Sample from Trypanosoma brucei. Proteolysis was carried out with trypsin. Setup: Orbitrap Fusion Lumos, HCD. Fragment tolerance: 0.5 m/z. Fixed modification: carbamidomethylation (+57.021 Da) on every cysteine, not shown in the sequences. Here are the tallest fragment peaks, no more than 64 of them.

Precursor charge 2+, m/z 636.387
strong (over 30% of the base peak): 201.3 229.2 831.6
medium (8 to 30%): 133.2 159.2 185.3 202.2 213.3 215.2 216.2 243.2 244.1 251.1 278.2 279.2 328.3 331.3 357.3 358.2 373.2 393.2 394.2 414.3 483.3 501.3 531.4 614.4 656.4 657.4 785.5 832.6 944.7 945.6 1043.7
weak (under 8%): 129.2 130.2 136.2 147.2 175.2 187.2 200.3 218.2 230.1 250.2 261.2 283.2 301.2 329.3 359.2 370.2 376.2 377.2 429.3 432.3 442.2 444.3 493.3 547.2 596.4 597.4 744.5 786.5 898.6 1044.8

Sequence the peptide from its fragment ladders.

The precursor, m/z 636.387 with charge state 2+, has neutral mass 1270.759 Da.

The y ions, taken from the C-terminus, build up from water plus a proton (19.018):
y1 147.2: +128.2 = K/Q
y2 218.2: +71.0 = A
y3 331.3: +113.1 = L/I
y4 444.3: +113.0 = L/I
y5 531.4: +87.1 = S
y7 744.5: +213.1 = possibly G + R, or N + V (order not shown)
y8 831.6: +87.1 = S
y9 944.7: +113.1 = L/I
y10 1043.7: +99.0 = V
Gap between the last y ion and the whole peptide (MH+): 228.1 = possibly D + L/I, or E + V, or M + P, or N + N (order not shown)

b ladder as read from the N-terminus, with a proton (1.007) as the base:
b2 229.2: +228.2 = possibly D + L/I, or E + V, or M + P, or N + N (order not shown)
b3 328.3: +99.1 = V

These singly charged ions give only part of the sequence: [gap 228.2]VLS[gap 213.1]SLLA(K/Q). Each L may be isoleucine.

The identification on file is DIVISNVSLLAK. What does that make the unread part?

228.2 Da is DI, whose residues add up to 228.111.
213.1 Da is NV, whose residues add up to 213.111.
Calculated mass 1270.750 Da; observed 1270.759 Da.

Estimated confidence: 0.99
Peak annotations: 129.2 y1-H2O; 130.2 y1-NH3; 147.2 y1; 200.3 y2-H2O; 201.3 a2; 218.2 y2; 229.2 b2; 328.3 b3; 331.3 y3; 444.3 y4; 531.4 y5; 614.4 a6; 744.5 y7; 831.6 y8; 832.6 y8 13C; 944.7 y9; 945.6 y9 13C; 1043.7 y10; 1044.8 y10 13C